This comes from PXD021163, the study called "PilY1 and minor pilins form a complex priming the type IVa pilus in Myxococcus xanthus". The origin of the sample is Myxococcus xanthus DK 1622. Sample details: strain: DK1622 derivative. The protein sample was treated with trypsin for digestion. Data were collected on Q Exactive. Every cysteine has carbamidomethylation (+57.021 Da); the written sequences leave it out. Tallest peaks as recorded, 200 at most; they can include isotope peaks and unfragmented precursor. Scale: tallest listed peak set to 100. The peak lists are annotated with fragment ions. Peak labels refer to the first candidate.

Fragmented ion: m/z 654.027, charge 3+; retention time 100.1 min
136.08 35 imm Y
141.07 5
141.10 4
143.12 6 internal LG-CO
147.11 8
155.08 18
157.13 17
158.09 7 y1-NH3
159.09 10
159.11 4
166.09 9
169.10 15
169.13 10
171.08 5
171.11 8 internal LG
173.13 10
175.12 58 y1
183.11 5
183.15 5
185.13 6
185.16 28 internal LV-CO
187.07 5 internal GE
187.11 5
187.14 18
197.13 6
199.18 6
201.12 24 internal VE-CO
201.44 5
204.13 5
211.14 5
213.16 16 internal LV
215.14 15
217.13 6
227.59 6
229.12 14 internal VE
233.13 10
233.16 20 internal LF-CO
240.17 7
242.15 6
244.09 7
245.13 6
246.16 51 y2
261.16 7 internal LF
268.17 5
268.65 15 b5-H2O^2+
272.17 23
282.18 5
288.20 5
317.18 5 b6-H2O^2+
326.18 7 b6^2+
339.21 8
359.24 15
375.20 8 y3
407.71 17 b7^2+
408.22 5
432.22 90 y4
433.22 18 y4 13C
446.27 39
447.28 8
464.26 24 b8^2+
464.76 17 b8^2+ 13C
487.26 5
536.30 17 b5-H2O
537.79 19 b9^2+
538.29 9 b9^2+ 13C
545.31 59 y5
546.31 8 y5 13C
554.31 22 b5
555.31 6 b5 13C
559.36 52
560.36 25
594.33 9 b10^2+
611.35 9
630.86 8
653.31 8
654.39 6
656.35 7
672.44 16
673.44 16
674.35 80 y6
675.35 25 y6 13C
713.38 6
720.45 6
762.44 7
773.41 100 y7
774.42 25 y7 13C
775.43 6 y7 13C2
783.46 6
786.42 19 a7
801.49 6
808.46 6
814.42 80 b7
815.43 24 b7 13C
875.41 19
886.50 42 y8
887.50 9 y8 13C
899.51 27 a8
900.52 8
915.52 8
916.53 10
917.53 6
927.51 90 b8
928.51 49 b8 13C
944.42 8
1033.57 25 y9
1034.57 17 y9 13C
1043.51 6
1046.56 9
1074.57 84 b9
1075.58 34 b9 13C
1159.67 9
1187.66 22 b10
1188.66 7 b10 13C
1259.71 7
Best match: RVNPSPYLFLVELGEAR [firm]
Mods: none
Calculated mass: 1959.0578 Da
Intensity explained: 69%
Bonds covered: 12 of 16
Protein match: Anthranilate synthase, component I (MXAN_6072, Q1CZG6)
Residues: 271-287
Species: Myxococcus xanthus
Order taken from the database: R1-S5